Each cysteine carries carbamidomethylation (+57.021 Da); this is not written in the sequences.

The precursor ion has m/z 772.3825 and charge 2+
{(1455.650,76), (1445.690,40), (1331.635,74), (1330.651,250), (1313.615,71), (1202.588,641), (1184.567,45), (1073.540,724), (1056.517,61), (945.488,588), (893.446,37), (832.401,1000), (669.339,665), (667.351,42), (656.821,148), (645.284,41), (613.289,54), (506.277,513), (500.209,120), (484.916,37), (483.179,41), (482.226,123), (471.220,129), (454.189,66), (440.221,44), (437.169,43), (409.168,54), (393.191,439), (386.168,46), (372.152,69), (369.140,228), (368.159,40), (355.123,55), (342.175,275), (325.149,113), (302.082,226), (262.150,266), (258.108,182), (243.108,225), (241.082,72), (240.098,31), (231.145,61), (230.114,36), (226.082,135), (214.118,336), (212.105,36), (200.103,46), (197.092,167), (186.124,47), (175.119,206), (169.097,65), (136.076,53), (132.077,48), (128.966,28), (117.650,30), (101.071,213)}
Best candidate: VNQEQLYYLMSR
How sure: confident, 99%
Mods: none | Chemical formula: C68H106N18O21S | Precursor error: +0.2 ppm | Share of listed intensity explained: 82% | Protein match: Fe-S cluster assembly protein SufD (BSQ49_06980, A0A3Q8C9M6) | Protein positions: 372-383 | Organism: Liquorilactobacillus hordei | Precursor neutral mass: 1542.750 Da
Annotation:
immonium Q: 101.071
immonium Y: 136.076
y1: 175.119
a2: 186.124
b2-NH3: 197.092
b2: 214.118
internal-QE-CO: 230.114
internal-QE-H2O: 240.098
internal-NQ: 243.108
internal-QE: 258.108
y2: 262.150
b3-NH3: 325.149
b3: 342.175
internal-QEQ-H2O: 368.159
internal-NQE: 372.152
internal-QEQ: 386.168
y3: 393.191
internal-LYY: 440.221
b4-NH3: 454.189
b4: 471.220
internal-NQEQ: 500.209
y4: 506.277
y10-H2O^2: 656.821
y5: 669.339
y6: 832.401
y7: 945.488
y8-NH3: 1056.517
y8: 1073.540
y9-H2O: 1184.567
y9: 1202.588
y10-NH3: 1313.615
y10: 1330.651

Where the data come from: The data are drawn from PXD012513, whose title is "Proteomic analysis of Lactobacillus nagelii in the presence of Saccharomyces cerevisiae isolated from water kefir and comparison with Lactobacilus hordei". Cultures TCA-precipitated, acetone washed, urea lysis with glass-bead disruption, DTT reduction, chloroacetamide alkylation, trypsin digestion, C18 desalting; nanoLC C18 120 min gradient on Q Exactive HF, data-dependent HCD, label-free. Experimental condition: organism: Liquorilactobacillus hordei; strain: TMW 1.1822; material: whole culture cells; treatment: none (single culture); time: 10 hour; medium: water kefir medium. For digestion, trypsin was used. Note that the data were acquired on Q Exactive HF with HCD fragmentation.